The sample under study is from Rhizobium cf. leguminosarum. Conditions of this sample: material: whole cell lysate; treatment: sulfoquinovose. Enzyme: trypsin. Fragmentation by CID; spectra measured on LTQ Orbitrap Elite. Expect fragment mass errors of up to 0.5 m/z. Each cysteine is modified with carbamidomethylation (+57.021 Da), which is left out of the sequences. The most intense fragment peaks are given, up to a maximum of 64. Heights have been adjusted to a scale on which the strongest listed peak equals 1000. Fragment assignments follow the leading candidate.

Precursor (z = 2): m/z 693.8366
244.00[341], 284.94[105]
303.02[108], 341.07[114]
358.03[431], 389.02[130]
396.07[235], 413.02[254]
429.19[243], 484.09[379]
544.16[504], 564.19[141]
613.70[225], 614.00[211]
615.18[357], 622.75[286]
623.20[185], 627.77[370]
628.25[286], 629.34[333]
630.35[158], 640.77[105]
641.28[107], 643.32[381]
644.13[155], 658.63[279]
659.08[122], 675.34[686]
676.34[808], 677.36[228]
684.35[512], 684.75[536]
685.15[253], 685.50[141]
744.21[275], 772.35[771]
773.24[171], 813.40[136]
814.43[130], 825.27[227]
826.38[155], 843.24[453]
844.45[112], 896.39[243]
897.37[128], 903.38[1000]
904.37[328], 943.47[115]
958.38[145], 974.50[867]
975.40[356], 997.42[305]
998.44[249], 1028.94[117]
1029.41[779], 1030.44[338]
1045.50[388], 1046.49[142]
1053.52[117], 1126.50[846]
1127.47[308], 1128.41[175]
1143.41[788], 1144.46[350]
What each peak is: 244.00 y2 +PK, 358.03 y3 +N, 429.19 y4 +A, 544.16 y5 +D, 643.32 y6 +V, 772.35 y7 +E, 903.38 y8 +M, 974.50 y9 +A, 1045.50 y10 +A, 622.75 y12^2 +QA, 413.02 b5, 484.09 b6 +A, 615.18 b7 +M, 744.21 b8 +E, 843.24 b9 +V, 958.38 b10 +D, 1029.41 b11 +A, 1143.41 b12 +N, 341.07 y3-NH3, 396.07 b5-NH3, 825.27 b9-H2O, 684.75 parent-H2O^2, 644.13 y6 M+1, 773.24 y7 M+1, 826.38 b9-H2O M+1, 904.37 y8 M+1, 975.40 y9 M+1, 1030.44 b11 M+1, 1046.49 y10 M+1, 1144.46 b12 M+1
Proposed peptides: {"AAQAAAMEVDANPK": "very high, 99%"}
Calculated monoisotopic mass: 1385.6609 Da; Error: -1.6 ppm; Bond coverage: 10 of 13; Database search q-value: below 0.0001; Residues whose order the peaks leave open: Q3-A4, P13-K14